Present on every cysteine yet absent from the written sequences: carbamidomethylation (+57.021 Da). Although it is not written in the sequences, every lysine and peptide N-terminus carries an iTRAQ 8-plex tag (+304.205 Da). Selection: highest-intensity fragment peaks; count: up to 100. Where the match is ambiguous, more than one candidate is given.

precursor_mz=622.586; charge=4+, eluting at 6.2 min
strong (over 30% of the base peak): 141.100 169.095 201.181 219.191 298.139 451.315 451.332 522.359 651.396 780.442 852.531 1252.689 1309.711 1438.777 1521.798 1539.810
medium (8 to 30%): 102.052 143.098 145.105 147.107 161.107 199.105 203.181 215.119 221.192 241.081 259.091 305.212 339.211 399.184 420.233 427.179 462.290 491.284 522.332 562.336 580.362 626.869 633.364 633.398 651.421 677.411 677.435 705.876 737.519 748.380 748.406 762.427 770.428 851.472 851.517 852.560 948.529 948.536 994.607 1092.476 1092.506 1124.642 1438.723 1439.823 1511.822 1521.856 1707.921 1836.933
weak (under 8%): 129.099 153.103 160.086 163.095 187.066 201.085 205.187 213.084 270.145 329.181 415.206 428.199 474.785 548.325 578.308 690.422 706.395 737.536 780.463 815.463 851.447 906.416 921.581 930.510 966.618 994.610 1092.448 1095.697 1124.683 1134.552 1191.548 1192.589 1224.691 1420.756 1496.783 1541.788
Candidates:
  KDAAEEGETPAEEAK | 99%
Modifications: only the fixed ones | Share of listed intensity explained: 49% | Bond coverage: 14 of 14 | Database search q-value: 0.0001 | Organism: Arachis hypogaea | Order taken from the database: none
Fragment assignments: 451.315 (y1), 1438.777 (b8), 1539.810 (b9), 522.359 (y2), 1521.798 (b9-H2O), 651.396 (y3), 298.139 (internal-PAE), 852.531 (b2), 1252.689 (b6), 780.442 (y4), 1309.711 (b7), 562.336 (b5^2), 948.529 (y6), 762.427 (y4-H2O), 1707.921 (b11), 305.212 (cleaved tag), 851.472 (y5), 259.091 (internal-EE), 462.290 (b3^2), 427.179 (internal-PAEE), 1836.933 (b12), 1511.822 (a9), 737.519 (b1), 241.081 (internal-EE-H2O), 633.398 (y3-H2O), 399.184 (internal-ETPA), 270.145 (internal-TPA), 966.618 (a4), 1420.756 (b8-H2O), 201.085 (internal-AE), 994.610 (b4), 930.510 (y6-H2O)

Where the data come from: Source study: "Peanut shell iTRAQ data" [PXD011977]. The analysed material came from Arachis hypogaea. The sample: run type: fraction series; material: shell; extract: high-pH reversed-phase peptide fraction; itraq channels: mixed treatment conditions. The peptides come from proteins digested with trypsin. Mass spectrometer: TripleTOF 5600.